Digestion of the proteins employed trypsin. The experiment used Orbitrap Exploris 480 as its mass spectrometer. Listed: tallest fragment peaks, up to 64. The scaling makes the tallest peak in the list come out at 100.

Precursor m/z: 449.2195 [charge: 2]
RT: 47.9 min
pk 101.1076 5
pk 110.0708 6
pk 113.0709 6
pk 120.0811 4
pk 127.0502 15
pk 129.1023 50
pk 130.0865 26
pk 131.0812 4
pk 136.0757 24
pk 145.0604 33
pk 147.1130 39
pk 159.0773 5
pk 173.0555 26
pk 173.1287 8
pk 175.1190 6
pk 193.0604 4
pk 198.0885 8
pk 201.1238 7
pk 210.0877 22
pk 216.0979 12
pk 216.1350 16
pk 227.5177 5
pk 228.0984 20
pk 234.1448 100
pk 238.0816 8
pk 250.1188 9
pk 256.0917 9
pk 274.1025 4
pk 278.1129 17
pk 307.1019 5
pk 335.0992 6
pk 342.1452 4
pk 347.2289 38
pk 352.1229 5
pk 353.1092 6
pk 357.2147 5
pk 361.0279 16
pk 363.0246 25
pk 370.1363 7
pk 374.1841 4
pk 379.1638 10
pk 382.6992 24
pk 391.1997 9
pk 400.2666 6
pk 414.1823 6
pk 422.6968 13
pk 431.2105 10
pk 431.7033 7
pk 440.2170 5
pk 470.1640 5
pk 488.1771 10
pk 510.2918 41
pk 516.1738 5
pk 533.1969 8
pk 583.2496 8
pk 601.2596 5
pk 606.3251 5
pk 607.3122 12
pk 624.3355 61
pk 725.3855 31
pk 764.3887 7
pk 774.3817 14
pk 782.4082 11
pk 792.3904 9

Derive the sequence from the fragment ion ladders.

The precursor at m/z 449.2195 with charge 2+ has a neutral mass of 896.424 Da.

y ions, from the C-terminus, starting at water plus a proton (19.018):
y1 147.1130: +128.0952 = K
y2 234.1448: +87.0318 = S
y3 347.2289: +113.0841 = L/I
y4 510.2918: +163.0629 = Y
y5 624.3355: +114.0437 = N
y6 725.3855: +101.0500 = T
y7 782.4082: +57.0227 = G
Spacing between the final y ion and MH+: 115.02 = D

b-ion ladder, read starting at the N-terminus, from a single proton (1.007):
b2 173.0555: +172.0482 = possibly D + G
b3 274.1025: +101.0470 = T

DGTNYLSK matches; calculated mass 896.424 Da. Caveat: nothing in these steps tells L from I.

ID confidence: very high, 99%
Identified fragments: 101.1076 Imm-K, 129.1023 y1-H2O, 130.0865 y1-NH3, 131.0812 int. GT-CO, 136.0757 Imm-Y, 145.0604 a2, 147.1130 y1, 159.0773 int. GT, 173.0555 b2, 173.1287 int. LS-CO, 198.0885 int. TN-H2O, 201.1238 int. LS, 216.0979 int. TN, 216.1350 y2-H2O, 234.1448 y2, 250.1188 int. NY-CO, 256.0917 b3-H2O, 274.1025 b3, 278.1129 int. NY, 347.2289 y3, 370.1363 b4-H2O, 379.1638 int. TNY, 382.6992 y7-H2O^2, 391.1997 int. NYL, 440.2170 parent-H2O^2, 510.2918 y4, 533.1969 b5-H2O, 606.3251 y5-H2O, 607.3122 y5-NH3, 624.3355 y5, 725.3855 y6, 764.3887 y7-H2O, 782.4082 y7